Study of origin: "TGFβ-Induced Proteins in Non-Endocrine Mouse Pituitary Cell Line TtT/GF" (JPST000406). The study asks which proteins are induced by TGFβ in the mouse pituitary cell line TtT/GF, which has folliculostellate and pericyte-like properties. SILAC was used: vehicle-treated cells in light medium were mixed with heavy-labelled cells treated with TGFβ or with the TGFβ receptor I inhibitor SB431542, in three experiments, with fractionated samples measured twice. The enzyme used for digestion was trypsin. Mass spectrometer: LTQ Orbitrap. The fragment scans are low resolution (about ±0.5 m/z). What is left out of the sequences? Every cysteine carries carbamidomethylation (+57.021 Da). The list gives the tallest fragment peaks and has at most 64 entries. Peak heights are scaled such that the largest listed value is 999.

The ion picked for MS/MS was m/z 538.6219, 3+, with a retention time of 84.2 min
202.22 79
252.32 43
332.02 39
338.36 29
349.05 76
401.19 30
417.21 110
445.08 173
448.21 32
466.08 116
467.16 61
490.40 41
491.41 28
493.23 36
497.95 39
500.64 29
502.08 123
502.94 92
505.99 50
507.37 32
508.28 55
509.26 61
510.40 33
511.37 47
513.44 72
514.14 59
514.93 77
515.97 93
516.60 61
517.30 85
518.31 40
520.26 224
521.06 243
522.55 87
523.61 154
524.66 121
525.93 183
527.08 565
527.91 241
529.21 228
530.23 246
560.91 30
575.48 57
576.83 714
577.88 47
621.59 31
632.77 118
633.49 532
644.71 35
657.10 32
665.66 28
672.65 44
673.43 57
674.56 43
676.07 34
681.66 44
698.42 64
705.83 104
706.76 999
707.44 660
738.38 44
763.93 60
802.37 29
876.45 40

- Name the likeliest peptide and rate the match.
  1) SNFLVLCYLHDVK(+6) (almost certain, 99%)

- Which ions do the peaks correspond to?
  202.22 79 b2
252.32 43 y2
332.02 39 unknown
338.36 29 unknown
349.05 76 b3
401.19 30 unknown
417.21 110 unknown
445.08 173 b4-NH3
448.21 32 unknown
466.08 116 unknown
467.16 61 unknown
490.40 41 unknown
491.41 28 unknown
493.23 36 unknown
497.95 39 unknown
500.64 29 unknown
502.08 123 unknown
502.94 92 unknown
505.99 50 unknown
507.37 32 unknown
508.28 55 unknown
509.26 61 unknown
510.40 33 unknown
511.37 47 unknown
513.44 72 unknown
514.14 59 unknown
514.93 77 unknown
515.97 93 unknown
516.60 61 unknown
517.30 85 unknown
518.31 40 unknown
520.26 224 unknown
521.06 243 unknown
522.55 87 unknown
523.61 154 unknown
524.66 121 unknown
525.93 183 unknown
527.08 565 y8^2
527.91 241 unknown
529.21 228 unknown
530.23 246 unknown
560.91 30 unknown
575.48 57 unknown
576.83 714 y9^2
577.88 47 unknown
621.59 31 unknown
632.77 118 unknown
633.49 532 y10^2
644.71 35 unknown
657.10 32 unknown
665.66 28 unknown
672.65 44 unknown
673.43 57 unknown
674.56 43 unknown
676.07 34 unknown
681.66 44 unknown
698.42 64 unknown
705.83 104 unknown
706.76 999 y11^2
707.44 660 unknown
738.38 44 unknown
763.93 60 y12^2
802.37 29 unknown
876.45 40 unknown